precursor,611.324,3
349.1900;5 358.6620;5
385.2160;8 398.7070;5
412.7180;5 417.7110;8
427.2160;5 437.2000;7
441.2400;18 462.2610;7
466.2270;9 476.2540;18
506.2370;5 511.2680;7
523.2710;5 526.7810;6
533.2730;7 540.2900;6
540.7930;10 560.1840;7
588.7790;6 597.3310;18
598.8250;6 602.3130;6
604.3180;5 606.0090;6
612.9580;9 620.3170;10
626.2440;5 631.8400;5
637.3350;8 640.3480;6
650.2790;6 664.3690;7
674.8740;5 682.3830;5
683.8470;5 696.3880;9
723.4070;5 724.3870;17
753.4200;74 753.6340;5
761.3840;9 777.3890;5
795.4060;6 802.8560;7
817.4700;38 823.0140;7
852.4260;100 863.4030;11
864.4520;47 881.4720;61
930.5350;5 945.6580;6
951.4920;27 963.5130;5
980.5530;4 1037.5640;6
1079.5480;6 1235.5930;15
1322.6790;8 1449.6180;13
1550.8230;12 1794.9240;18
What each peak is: 597.3310 is y5, 696.3880 is y6 +V, 753.4200 is y7 +G, 881.4720 is y8 +Q, 441.2400 is y8^2, 980.5530 is y9 +V, 1037.5640 is y10 +G, 637.3350 is b6, 795.4060 is b8 +SA, 852.4260 is b9 +G, 951.4920 is b10 +V, 476.2540 is b10^2, 1079.5480 is b11 +Q, 540.2900 is b11^2, 864.4520 is y8-17, 963.5130 is y9-17, 506.2370 is b5-18, 777.3890 is b8-18, 417.7110 is b9-18^2
Putative peptide: LAHDSLSAGVQGVYSLSK
Assignment confidence: fairly confident
PTMs: none; Molecular formula: C80H130N22O27; Calculated mass: 1830.9476 Da; Share of listed intensity explained: 55%; Backbone bonds with an ion: 7 of 17; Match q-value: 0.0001; Residues the ladder does not order: L1-L6, S7-A8, Y14-K18

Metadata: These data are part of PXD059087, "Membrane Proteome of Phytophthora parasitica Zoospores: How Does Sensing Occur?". The sample comes from Phytophthora nicotianae. Experimental condition: material: zoospore flagella membrane fraction; time: zoospore stage; medium: V8 liquid medium, then 2% water agar for 7 days, zoospores released in water; extract: membrane-enriched (Mem-PER), SDS-PAGE gel band in-gel tryptic digest. Protease: trypsin. The data come from timsTOF Pro.